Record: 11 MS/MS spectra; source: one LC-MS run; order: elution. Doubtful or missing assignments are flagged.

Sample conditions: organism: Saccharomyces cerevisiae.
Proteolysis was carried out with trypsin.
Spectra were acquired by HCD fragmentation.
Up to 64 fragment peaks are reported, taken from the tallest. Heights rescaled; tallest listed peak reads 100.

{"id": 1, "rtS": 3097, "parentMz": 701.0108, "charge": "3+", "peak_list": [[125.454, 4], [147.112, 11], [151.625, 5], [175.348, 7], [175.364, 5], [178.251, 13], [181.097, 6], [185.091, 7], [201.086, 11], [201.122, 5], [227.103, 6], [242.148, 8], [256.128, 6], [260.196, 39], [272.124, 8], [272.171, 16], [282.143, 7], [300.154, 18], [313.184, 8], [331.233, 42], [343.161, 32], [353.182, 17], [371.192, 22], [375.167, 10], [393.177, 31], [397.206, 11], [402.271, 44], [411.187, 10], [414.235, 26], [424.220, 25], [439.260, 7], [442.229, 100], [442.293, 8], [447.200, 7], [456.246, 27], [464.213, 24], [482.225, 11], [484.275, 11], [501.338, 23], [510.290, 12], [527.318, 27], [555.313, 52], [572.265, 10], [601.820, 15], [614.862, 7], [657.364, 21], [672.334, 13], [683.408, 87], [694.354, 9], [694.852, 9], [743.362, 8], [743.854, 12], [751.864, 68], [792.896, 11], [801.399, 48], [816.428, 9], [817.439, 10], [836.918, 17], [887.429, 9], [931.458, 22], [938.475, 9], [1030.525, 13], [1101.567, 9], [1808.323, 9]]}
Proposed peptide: EPTTAVN(+0.98)GTQAVDNNTSKPR (98%)
Theoretical neutral mass: 2100.0083 Da; Error: +1.1 ppm
Labelled peaks:
y(14)^2+: 751.864
y(15)^2+: 801.399
int(AVN(+0.98)G): 343.161
int(TSKP): 414.235
y(8): 931.458
int(PTTA): 371.192
a(3): 300.154
y(16)^2+: 836.918
y(2): 272.171
y(9): 1030.525
b(5)-18: 482.225
b(4)-18: 411.187
y(13)^2+ M+1: 694.852
y(17)^2+: 887.429
y(13)^2+: 694.354
y(7): 816.428
y(10): 1101.567
int(VN(+0.98)G): 272.124
b(2): 227.103

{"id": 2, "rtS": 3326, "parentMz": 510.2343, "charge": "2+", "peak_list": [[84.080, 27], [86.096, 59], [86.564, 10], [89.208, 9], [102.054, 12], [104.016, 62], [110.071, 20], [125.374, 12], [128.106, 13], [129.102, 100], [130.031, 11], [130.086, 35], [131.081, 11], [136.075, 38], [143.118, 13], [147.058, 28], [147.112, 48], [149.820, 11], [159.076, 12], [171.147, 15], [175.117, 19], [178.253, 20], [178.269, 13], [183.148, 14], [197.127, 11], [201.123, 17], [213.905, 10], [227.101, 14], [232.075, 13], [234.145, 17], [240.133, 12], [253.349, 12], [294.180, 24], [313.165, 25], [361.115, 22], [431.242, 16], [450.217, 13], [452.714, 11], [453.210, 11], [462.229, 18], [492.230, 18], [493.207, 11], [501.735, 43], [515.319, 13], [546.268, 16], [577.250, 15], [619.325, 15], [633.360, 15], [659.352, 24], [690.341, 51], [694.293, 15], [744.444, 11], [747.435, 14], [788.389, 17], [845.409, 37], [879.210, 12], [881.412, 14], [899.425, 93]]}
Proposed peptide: C[+71.0371]GEIDHFK (90%)
Labelled peaks:
y(1)-18: 129.102
imm(L/I): 86.096
y(1): 147.112
y(7): 845.409
y(1)-17: 130.086
a(1): 147.058
imm(K-17): 84.080
y(5): 659.352
y(2): 294.180
b(3): 361.115
imm(H): 110.071
y(6): 788.389
y(4): 546.268
y(3): 431.242
b(2): 232.075
imm(E): 102.054

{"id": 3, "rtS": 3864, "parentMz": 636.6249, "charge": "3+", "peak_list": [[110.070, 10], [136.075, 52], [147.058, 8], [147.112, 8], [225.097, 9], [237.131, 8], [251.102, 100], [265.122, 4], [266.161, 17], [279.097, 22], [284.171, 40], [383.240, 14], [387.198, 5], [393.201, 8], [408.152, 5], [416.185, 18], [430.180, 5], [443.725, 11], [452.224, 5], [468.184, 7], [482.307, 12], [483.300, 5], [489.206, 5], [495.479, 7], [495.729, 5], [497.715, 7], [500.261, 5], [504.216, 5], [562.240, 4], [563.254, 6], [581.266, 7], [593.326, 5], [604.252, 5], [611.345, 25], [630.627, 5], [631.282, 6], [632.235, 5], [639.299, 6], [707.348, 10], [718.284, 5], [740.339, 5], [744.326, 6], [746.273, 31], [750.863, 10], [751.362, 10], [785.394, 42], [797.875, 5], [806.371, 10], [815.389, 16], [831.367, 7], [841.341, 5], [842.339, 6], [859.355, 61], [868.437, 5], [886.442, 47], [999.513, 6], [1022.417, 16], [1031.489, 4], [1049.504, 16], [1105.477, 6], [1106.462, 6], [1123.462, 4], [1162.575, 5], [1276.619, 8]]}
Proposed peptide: DYESHNLYTC[+71.0371]EVVHK (90%)
Labelled peaks:
a(2): 251.102
b(7): 859.355
imm(Y): 136.075
y(7): 886.442
y(6): 785.394
y(2): 284.171
b(6): 746.273
y(5): 611.345
b(2): 279.097
y(2)-18: 266.161
y(8): 1049.504
y(13)^2+: 815.389
b(8): 1022.417
y(3): 383.240
y(4): 482.307
y(7)^2+: 443.725
imm(H): 110.070
y(12)^2+ M+1: 751.362
y(12)^2+: 750.863
y(11)^2+: 707.348
y(13)-18^2+: 806.371
int(SH): 225.097
y(1): 147.112
y(10): 1276.619
y(6)^2+: 393.201
int(ESHN): 468.184
y(9): 1162.575
y(7)-18: 868.437
b(5): 632.235
b(7)-18: 841.341
b(7)^2+: 430.180
int(SHNL): 452.224
b(9): 1123.462
y(8)-18: 1031.489
b(9)^2+: 562.240

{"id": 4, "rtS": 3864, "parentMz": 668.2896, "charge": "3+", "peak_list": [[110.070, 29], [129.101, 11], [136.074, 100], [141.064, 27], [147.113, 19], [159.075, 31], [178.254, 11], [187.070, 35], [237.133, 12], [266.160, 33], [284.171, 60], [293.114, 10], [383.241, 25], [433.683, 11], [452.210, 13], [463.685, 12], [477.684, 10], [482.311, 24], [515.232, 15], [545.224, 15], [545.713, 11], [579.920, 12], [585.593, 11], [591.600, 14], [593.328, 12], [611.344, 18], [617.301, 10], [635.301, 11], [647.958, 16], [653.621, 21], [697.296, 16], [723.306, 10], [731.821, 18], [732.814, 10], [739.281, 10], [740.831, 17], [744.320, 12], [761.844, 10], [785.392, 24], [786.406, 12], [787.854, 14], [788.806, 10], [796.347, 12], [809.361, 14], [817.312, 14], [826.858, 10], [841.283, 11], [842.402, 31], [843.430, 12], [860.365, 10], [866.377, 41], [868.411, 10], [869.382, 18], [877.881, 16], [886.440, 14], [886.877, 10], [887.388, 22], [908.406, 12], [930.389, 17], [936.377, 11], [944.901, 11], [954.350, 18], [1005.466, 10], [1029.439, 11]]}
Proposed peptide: ADYESHNLYTC(+71.04)EVVHK, carrying an aluminium ion in place of three protons (+23.958 Da) at an undetermined site (40%)
Labelled peaks:
imm(Y): 136.074
y(2): 284.171
b(2): 187.070
y(2)-18: 266.160
a(2): 159.075
imm(H): 110.070
y(3): 383.241
y(4): 482.311
y(6): 785.392
y(1): 147.113
b(8): 954.350
y(5): 611.344
y(7): 886.440
y(1)-18: 129.101
b(7): 841.283
b(14)^2+: 860.365
b(8)^2+: 477.684

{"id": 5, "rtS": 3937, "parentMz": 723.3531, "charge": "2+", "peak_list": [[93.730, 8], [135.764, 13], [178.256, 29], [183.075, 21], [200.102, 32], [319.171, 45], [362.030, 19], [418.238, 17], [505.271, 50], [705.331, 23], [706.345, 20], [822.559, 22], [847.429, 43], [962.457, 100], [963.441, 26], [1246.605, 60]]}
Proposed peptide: AQGNIDNDLSVSGR (90%)
Theoretical neutral mass: 1444.6906 Da; Error: +0.7 ppm
Labelled peaks:
y(9): 962.457
y(12): 1246.605
y(5): 505.271
y(3): 319.171
y(8): 847.429
b(2): 200.102
b(2)-17: 183.075
y(4): 418.238

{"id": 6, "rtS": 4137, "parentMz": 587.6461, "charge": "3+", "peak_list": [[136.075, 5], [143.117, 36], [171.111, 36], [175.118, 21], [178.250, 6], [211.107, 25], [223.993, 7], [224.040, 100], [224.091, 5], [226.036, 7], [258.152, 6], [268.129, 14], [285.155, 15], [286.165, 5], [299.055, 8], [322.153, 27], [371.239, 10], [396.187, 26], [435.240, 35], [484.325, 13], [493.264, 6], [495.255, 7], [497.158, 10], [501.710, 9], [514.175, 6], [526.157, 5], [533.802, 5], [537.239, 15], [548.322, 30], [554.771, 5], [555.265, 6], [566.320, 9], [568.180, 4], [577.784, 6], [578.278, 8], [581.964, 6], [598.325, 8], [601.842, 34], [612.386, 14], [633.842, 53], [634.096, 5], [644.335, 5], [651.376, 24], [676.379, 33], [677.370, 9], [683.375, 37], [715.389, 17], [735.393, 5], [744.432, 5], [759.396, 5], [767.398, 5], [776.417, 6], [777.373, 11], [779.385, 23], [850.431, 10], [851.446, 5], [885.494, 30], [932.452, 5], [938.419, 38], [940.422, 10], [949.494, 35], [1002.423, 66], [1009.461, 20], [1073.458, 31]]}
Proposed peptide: INGQ(-17.03)VAERPQHLIM(+15.99)R (45%); or IN(-17.03)GQVAERPQHLIM(+15.99)R (30%)
Labelled peaks for the leading candidate:
y(10)^2+: 633.842
y(11)^2+: 683.375
y(3): 435.240
y(10)-64^2+: 601.842
y(4): 548.322
y(2): 322.153
b(4): 396.187
b(2)-17: 211.107
y(11)-64^2+: 651.376
y(1): 175.118
b(3): 285.155
b(3)-17: 268.129
y(4)-64: 484.325
y(3)-64: 371.239
y(9)-64^2+: 566.320
y(9)^2+: 598.325
b(5): 495.255
p-17^3+: 581.964
y(13)^2+: 767.398
b(8): 851.446
y(8)^2+: 533.802

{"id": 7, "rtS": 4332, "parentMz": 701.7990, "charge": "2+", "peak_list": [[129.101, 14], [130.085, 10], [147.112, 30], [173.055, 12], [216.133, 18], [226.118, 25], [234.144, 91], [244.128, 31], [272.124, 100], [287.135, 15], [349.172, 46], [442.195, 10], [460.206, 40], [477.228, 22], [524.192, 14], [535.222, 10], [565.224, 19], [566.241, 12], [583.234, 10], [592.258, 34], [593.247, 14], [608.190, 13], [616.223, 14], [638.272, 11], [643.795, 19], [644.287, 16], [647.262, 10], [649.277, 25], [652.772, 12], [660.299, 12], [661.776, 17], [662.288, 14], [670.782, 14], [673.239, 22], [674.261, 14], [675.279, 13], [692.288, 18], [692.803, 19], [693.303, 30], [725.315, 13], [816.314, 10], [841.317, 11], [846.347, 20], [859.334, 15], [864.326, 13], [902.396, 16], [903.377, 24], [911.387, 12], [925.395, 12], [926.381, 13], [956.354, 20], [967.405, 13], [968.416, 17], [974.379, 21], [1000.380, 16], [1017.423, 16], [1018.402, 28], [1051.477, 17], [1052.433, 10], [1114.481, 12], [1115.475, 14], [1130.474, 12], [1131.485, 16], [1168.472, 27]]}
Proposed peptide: DGVLDSVTDQDSK and an aluminium ion in place of three protons (+23.958 Da), position not fixed by the fragments (90%)
Labelled peaks:
b(3): 272.124
y(2): 234.144
y(3): 349.172
y(4)-17: 460.206
y(5): 592.258
a(3): 244.128
y(1): 147.112
y(6): 693.303
y(9): 1018.402
y(4): 477.228
p-18^2+: 692.803
b(7)-18: 692.288
y(2)-18: 216.133
y(10): 1131.485
y(12)^2+: 644.287
y(9)-18: 1000.380
y(1)-18: 129.101
b(5): 524.192
b(9): 926.381
b(2): 173.055
y(10)^2+: 566.241
y(1)-17: 130.085

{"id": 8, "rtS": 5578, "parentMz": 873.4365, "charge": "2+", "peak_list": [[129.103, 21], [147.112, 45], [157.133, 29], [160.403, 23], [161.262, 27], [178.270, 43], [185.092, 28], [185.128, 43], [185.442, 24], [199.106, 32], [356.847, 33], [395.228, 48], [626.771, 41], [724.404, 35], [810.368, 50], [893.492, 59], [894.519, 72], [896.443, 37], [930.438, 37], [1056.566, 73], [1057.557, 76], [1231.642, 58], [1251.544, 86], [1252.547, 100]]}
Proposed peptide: LANDTC[+71.0371]YGLASAVFTK picked at isotope +1 (80%)
Labelled peaks:
b(12) M+1: 1252.547
b(12): 1251.544
y(10): 1056.566
y(9): 893.492
y(3): 395.228
y(1): 147.112
b(2): 185.128
a(2): 157.133
y(1)-18: 129.103

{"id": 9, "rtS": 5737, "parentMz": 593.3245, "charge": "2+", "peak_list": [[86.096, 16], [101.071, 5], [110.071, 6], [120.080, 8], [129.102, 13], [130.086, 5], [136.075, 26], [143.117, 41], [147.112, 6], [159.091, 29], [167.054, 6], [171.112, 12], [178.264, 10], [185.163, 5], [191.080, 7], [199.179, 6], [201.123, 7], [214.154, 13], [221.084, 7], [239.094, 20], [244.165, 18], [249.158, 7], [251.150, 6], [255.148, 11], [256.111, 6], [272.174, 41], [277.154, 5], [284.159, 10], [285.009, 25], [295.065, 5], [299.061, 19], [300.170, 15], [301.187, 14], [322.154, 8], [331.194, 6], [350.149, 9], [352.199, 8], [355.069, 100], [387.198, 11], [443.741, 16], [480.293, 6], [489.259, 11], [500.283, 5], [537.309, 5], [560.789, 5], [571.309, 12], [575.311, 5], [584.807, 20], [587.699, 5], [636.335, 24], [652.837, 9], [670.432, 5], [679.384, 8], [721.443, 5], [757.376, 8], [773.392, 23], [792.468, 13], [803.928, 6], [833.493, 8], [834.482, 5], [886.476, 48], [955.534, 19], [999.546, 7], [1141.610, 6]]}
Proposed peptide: WILHFGTSPK (99%)
Theoretical neutral mass: 1184.6342 Da; Error: +0.2 ppm
Labelled peaks:
y(8): 886.476
a(2): 272.174
imm(W): 159.091
y(6): 636.335
y(7): 773.392
p-17^2+: 584.807
y(2): 244.165
imm(L/I): 86.096
y(8)^2+: 443.741
b(2): 300.170
y(1)-18: 129.102
y(7)^2+: 387.198
y(5): 489.259
imm(F): 120.080
imm(H): 110.071
y(1): 147.112
y(3): 331.194
y(9)^2+: 500.283
y(1)-17: 130.086

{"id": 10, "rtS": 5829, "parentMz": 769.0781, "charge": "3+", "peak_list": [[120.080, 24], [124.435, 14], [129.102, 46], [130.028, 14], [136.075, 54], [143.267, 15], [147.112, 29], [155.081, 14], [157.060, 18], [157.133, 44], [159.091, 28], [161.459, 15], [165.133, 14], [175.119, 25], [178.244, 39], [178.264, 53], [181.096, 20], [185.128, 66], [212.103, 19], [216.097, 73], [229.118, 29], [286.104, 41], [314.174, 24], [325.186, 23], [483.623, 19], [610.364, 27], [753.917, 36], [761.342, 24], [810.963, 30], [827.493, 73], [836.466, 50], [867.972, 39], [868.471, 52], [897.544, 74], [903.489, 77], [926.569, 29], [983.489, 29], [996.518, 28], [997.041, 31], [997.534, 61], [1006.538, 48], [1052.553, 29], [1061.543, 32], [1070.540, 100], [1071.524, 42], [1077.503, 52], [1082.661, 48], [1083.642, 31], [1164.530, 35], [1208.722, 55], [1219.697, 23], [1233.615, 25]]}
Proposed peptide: IAEWADITN(+0.98)AHGVVGPGIVSGLK (85%)
Theoretical neutral mass: 2304.2114 Da; Error: +0.5 ppm
Labelled peaks:
y(19)^2+: 903.489
y(9): 827.493
b(2): 185.128
y(18)^2+ M+1: 868.471
y(12): 1082.661
y(1)-18: 129.102
a(2): 157.133
y(18)^2+: 867.972
y(16)^2+: 753.917
y(10): 926.569
y(1): 147.112
y(21)-17^2+: 1052.553
imm(W): 159.091
y(20)^2+: 996.518
y(13)^2+: 610.364
b(3): 314.174
int(GPGI): 325.186
y(13): 1219.697
int(GPG): 212.103

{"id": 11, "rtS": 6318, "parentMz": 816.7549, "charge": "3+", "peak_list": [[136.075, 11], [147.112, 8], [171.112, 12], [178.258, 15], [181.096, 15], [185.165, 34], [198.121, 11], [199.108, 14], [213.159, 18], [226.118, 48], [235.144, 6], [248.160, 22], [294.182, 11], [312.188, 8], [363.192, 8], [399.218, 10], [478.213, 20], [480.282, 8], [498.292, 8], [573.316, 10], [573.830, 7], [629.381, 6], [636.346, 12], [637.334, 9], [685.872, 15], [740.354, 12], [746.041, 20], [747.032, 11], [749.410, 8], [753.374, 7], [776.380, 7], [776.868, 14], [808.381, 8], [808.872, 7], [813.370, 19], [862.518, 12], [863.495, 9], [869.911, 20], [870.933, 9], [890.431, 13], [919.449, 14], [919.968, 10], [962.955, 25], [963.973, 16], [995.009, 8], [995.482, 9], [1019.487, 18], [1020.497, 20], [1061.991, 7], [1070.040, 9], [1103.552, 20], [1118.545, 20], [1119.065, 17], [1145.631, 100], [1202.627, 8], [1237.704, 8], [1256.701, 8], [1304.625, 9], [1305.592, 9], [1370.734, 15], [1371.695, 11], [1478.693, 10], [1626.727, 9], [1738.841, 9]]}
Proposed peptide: VLPTLSVLFC[+71.0371]GEIDHFKN[+0.9840]DTK (90%)
Labelled peaks:
a(2): 185.165
y(16)^2+: 962.955
y(2): 248.160
y(4): 478.213
y(19)^3+: 746.041
y(9): 1118.545
y(14)^2+: 869.911
y(13)^2+: 813.370
y(17)^2+: 1019.487
b(2): 213.159
y(15)^2+: 919.449
y(7): 890.431
y(11): 1304.625
y(18)^2+: 1070.040
y(14): 1738.841
int(PTLSV): 498.292
y(3): 363.192
y(1): 147.112
y(6): 753.374